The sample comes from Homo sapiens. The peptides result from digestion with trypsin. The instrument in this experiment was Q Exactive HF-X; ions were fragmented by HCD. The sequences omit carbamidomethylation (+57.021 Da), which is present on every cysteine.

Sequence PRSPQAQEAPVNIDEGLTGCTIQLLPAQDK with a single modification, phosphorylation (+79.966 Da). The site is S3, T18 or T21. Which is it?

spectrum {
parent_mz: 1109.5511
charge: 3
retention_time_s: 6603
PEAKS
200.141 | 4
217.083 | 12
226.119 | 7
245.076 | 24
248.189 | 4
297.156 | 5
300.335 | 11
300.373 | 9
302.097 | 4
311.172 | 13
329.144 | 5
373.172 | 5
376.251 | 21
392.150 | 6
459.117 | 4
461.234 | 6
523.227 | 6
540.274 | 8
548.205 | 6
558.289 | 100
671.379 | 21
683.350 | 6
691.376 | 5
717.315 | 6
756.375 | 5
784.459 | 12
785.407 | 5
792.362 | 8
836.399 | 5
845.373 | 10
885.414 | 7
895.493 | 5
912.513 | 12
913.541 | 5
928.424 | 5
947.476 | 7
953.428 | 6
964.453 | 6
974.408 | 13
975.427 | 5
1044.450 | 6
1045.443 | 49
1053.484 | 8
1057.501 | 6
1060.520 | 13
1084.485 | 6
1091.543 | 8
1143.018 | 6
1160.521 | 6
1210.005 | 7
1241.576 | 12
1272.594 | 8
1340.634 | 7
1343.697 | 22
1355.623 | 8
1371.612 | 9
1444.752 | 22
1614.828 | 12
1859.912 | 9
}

S3 carries the modification: PRS(ph)PQAQEAPVNIDEGLTGCTIQLLPAQDK. Placement on S3 fits b8 at 974.408, b9 at 1045.443 and y15 at 1614.828; placement on T18 does not. With the modification on S3 there is a fit to b8 at 974.408, b9 at 1045.443 and y12 at 1343.697; with it on T21 there is not.

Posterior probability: 0.90
Assigned peaks:
mz,ion
461.234,y4
558.289,y5 +P
671.379,y6 +L
784.459,y7 +L
912.513,y8 +Q
1343.697,y12
1444.752,y13 +T
1614.828,y15 +GL
717.315,b6
845.373,b7 +Q
974.408,b8 +E
1045.443,b9 +A
523.227,b9++
1241.576,b11 +PV
1355.623,b12 +N
792.362,b14++ +ID
373.172,y3-NH3
540.274,y5-H2O
895.493,y8-NH3
947.476,b9-H3PO4
836.399,b16-H3PO4++
1143.018,b21-NH3++
217.083,DE-CO internal
226.119,PQ internal
245.076,DE internal
297.156,PQA internal
302.097,DEG internal
311.172,PVN internal
329.144,AQE internal